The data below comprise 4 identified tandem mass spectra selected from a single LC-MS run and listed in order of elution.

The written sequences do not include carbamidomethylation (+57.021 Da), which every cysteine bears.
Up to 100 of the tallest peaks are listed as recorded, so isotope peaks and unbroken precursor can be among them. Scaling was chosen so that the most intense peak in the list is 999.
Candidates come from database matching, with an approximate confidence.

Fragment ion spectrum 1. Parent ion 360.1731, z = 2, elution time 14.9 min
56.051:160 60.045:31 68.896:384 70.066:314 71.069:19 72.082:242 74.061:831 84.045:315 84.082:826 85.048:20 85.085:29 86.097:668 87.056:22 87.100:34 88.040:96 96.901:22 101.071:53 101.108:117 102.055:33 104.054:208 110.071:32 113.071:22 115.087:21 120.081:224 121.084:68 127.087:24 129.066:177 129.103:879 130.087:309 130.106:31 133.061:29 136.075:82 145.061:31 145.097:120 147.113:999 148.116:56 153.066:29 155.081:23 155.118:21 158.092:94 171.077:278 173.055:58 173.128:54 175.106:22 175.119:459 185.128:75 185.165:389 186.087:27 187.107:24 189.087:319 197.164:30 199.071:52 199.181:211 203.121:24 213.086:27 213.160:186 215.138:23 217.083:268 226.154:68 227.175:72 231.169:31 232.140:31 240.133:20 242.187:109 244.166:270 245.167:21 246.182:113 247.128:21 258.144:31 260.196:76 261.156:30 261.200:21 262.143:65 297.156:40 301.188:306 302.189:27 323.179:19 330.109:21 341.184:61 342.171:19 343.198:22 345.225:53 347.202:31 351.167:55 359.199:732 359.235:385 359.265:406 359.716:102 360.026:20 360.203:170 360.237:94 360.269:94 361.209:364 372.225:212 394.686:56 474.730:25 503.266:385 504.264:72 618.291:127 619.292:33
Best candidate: TDMAGPK
Conf.: 99%
Identified fragments: y1 = 147.11, y1-H2O = 129.10, a1 = 74.06, immonium K-NH3 = 84.08, y5 = 503.27, a2 = 189.09, immonium P = 70.07, y1-NH3 = 130.09, y3 = 301.19, y2 = 244.17, b2 = 217.08, y4 = 372.23, immonium M = 104.05, y6 = 618.29, immonium K = 101.11, immonium D = 88.04, y2-H2O = 226.15, y1 13C = 148.12, prec-H2O^2 = 351.17, b2-H2O = 199.07, y6 13C = 619.29, y1-H2O 13C = 130.11, immonium K-NH3 13C = 85.09, y3 13C = 302.19, y2 13C = 245.17, b3-H2O = 330.11, immonium P 13C = 71.07

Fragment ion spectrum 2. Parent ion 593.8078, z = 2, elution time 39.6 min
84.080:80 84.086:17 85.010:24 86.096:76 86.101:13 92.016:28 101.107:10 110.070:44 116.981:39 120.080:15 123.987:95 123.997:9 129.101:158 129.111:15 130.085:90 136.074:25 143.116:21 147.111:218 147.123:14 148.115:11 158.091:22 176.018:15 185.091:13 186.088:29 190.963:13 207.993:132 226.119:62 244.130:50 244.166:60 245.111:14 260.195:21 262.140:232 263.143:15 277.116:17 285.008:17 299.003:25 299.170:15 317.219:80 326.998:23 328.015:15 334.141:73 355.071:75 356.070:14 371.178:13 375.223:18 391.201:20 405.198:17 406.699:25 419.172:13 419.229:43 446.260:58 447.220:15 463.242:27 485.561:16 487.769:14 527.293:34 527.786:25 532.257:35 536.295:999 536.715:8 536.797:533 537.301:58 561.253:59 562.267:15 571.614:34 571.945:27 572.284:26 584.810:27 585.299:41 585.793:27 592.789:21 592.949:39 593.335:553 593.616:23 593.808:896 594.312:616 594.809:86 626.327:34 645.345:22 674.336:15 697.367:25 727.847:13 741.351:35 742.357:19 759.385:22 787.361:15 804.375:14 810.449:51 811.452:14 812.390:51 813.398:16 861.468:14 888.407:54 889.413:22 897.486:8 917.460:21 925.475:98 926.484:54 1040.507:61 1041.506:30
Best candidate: DPARTAEALDK
Conf.: 99%
Identified fragments: y10^2 = 536.30, prec^2 = 593.81, prec^2 13C = 594.31, y10^2 13C = 536.80, y2 = 262.14, y1 = 147.11, y1-H2O = 129.10, b9 = 925.48, y1-NH3 = 130.09, prec^2 13C2 = 594.81, immonium K-NH3 = 84.08, immonium L/I = 86.10, b10 = 1040.51, y10^2 13C2 = 537.30, y4 = 446.26, b9 13C = 926.48, b8 = 812.39, y2-H2O = 244.13, prec-NH3^2 = 585.30, b7 = 741.35, int. PARTAE = 626.33, y10-H2O^2 = 527.29, b10 13C = 1041.51, prec-H2O^2 = 584.81, b9^2 = 463.24, y10-NH3^2 = 527.79, b8^2 = 406.70, b7 13C = 742.36, y3 = 375.22, b8 13C = 813.40, y2 13C = 263.14, y2-NH3 = 245.11, y9^2 = 487.77, b7^2 = 371.18, a2 = 185.09, y1 13C = 148.12, immonium K = 101.11

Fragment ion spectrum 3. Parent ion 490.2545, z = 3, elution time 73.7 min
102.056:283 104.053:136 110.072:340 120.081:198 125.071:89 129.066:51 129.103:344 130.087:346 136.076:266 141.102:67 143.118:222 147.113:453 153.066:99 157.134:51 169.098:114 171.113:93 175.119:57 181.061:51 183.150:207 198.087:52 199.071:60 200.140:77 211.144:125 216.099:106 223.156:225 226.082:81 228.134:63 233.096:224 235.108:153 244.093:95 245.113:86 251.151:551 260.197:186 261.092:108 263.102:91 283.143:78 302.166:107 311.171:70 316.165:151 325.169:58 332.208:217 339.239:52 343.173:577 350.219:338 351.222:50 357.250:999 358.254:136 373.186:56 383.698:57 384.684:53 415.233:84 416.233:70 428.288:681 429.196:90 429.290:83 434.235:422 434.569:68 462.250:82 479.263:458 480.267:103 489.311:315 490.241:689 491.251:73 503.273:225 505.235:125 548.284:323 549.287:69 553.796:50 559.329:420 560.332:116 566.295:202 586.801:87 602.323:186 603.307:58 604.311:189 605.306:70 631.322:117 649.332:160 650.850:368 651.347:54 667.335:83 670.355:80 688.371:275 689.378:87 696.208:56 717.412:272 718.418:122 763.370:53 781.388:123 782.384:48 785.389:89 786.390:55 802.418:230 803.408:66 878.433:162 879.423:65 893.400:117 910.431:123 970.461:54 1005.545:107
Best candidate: HLVESTNEMAPLK
Conf.: 99%
Identified fragments: y3 = 357.25, y4 = 428.29, b2 = 251.15, b4 = 479.26, y1 = 147.11, y5 = 559.33, y1-NH3 = 130.09, y1-H2O = 129.10, immonium H = 110.07, b3 = 350.22, b5-H2O = 548.28, immonium E = 102.06, y6 = 688.37, y7 = 802.42, a2 = 223.16, int. EM-CO = 233.10, b3-H2O = 332.21, int. PL-CO = 183.15, b5 = 566.30, y2 = 260.20, b6-H2O = 649.33, y3 13C = 358.25, immonium M = 104.05, int. PL = 211.14, b8 = 910.43, b7 = 781.39, b8-NH3 = 893.40, y5 13C = 560.33, int. AP = 169.10, int. EM = 261.09, int. TN = 216.10, b4 13C = 480.27, int. NE = 244.09, y7-NH3 = 785.39, y6 13C = 689.38, y4 13C = 429.29, int. NE-H2O = 226.08, y6-H2O = 670.36, b5-H2O 13C = 549.29, int. AP-CO = 141.10, b6-H2O^2 = 325.17, y7-NH3 13C = 786.39, b7-H2O = 763.37, y3-H2O = 339.24, int. TN-H2O = 198.09, b3 13C = 351.22, b7 13C = 782.38

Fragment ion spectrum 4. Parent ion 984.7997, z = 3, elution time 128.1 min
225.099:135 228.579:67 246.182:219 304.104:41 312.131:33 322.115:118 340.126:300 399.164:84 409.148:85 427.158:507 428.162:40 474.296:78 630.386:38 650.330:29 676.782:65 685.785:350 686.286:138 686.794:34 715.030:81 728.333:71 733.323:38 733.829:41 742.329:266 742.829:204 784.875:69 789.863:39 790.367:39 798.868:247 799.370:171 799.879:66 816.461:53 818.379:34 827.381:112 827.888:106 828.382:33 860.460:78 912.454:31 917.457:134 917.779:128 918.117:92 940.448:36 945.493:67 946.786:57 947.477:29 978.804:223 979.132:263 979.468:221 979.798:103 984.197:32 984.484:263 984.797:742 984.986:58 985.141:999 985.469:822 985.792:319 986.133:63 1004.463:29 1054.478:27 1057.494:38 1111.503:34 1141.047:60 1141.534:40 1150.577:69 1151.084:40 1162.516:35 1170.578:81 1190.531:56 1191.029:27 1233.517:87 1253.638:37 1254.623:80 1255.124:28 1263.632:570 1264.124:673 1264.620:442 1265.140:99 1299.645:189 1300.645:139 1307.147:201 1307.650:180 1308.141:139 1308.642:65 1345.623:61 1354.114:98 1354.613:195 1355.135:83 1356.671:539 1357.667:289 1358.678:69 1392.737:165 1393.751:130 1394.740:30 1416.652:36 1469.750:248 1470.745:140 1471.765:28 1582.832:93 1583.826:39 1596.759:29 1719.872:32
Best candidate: DSHSPEGSTATYHLLGPQEEGEGVLDVK
Conf.: 99%
Identified fragments: y24^2 13C = 1264.12, y24^2 = 1263.63, y13 = 1356.67, b4 = 427.16, y24^2 13C2 = 1264.62, b13^2 = 685.79, b3 = 340.13, y13 13C = 1357.67, b14^2 = 742.33, prec-H2O^3 13C = 979.13, y14 = 1469.75, b15^2 = 798.87, prec-H2O^3 = 978.80, prec-H2O^3 13C2 = 979.47, y2 = 246.18, b14^2 13C = 742.83, y25^2 = 1307.15, b26^2 13C = 1354.61, y12 = 1299.65, y25^2 13C = 1307.65, b15^2 13C = 799.37, y14 13C = 1470.75, y25^2 13C2 = 1308.14, y12 13C = 1300.65, b13^2 13C = 686.29, int. SH = 225.10, y26^3 = 917.46, b3-H2O = 322.12, b16^2 = 827.38, b16^2 13C = 827.89, prec-H2O^3 13C3 = 979.80, b26^2 = 1354.11, y15 = 1582.83, b12 = 1233.52, b4-H2O = 409.15, b8^2 = 399.16, y24-H2O^2 = 1254.62, y16^2 = 860.46, y4 = 474.30, y22^2 = 1150.58, y13 13C2 = 1358.68, y9 = 945.49, b15^2 13C2 = 799.88, y25^2 13C3 = 1308.64, b13-H2O^2 = 676.78, b26-NH3^2 = 1345.62, b23^2 = 1190.53, y8 = 816.46, b14-H2O^2 13C = 733.83, y22^2 13C = 1151.08, b4 13C = 428.16, b15-H2O^2 = 789.86, y15 13C = 1583.83, b15-H2O^2 13C = 790.37, y6 = 630.39, b14-H2O^2 = 733.32, y10-NH3 = 1057.49, b16-H2O^2 = 818.38, a3 = 312.13, y16 = 1719.87, b19^2 = 1004.46, b15 = 1596.76, y12^2 = 650.33, y24-H2O^2 13C = 1255.12, b23^2 13C = 1191.03

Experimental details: Taxonomy: Mus musculus. The study asks how the mRNA-binding protein CLUH organises mitochondrial metabolism in liver cells in response to nutrients. Label-free proteomics compared primary hepatocytes from liver-specific Cluh knockout mice and wild-type littermates, under basal glucose-rich medium and after 2 h of HBSS starvation. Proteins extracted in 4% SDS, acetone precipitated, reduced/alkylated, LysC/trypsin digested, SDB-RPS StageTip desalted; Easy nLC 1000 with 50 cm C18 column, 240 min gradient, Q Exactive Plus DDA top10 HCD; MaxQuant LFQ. Sample details: material: primary hepatocytes; genotype: liver-specific Cluh knockout. The digest was prepared with trypsin. Ion dissociation was performed by HCD.